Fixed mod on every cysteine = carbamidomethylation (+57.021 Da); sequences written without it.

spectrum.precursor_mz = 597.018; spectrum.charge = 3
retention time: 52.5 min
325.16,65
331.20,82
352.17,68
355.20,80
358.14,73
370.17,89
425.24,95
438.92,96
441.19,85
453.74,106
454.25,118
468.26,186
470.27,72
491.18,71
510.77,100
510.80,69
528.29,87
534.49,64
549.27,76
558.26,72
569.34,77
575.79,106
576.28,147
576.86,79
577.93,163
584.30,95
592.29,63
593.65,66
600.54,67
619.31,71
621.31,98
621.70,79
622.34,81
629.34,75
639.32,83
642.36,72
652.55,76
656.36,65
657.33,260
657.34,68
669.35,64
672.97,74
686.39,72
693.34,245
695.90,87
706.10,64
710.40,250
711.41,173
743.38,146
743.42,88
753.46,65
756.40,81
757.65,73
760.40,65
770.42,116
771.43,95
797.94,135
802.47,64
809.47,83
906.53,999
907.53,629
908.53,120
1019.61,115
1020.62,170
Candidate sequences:
* VSTIQQILPVLEHIAK 0.99
Modifications: none; Formula: C82H141N21O23; Matched intensity: 44%; Protein match: Chaperonin CPN60, mitochondrial (HSP60, Q39727); Observed mass: 1788.032 Da
Interpreted peaks:
y(3): 331.20
y(4): 468.26
y(6): 710.40
y(7): 809.47
y(8): 906.53
y(8)^2: 454.25
y(9): 1019.61
y(9)^2: 510.77
b(6): 657.33
b(7): 770.42
y(6)-NH3: 693.34
b(6)-H2O: 639.32
b(7)-NH3: 753.46
a(6): 629.34
y(8) 13C: 907.53

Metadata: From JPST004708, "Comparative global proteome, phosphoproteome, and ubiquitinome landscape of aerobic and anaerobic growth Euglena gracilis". Derived from Euglena gracilis. The sample: strain: NIES-48; material: cells; treatment: anaerobic (sealed, dark, no shaking, 2 days); medium: nitrogen-free modified Cramer-Myers medium pH 3.5; extract: K-epsilon-GG ubiquitin remnant peptide enrichment; method: timsTOF HT, 60 min gradient, DDA. Digestion enzyme: trypsin. Fragment m/z values are accurate only to about 0.5.